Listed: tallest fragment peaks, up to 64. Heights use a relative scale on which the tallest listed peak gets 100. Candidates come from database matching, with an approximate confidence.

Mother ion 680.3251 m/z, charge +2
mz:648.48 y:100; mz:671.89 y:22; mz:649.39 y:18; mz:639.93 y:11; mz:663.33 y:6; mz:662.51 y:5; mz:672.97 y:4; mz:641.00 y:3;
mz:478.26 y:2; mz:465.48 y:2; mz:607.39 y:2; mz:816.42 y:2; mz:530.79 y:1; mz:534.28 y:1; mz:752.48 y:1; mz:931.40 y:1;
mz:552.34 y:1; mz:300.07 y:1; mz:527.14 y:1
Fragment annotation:
478.26 y3 +M[+15.9949]RR
Best match: NNALNPEEM[+15.9949]RR [90%]
Precursor mass error: -0.3 ppm; Backbone bonds with an ion: 1 of 10; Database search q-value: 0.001; Protein's organism: Homo sapiens; Measured neutral mass: 1358.636 Da; Order not fixed by the main ion series: N1-E8, M9-R11

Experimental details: The biological material was derived from Homo sapiens. The sample: strain: MCF-7; material: cells; extract: immunoprecipitate, in-gel trypsin digest. The proteins underwent trypsin digestion. Low-resolution MS/MS; allow 0.5 m/z on fragment masses.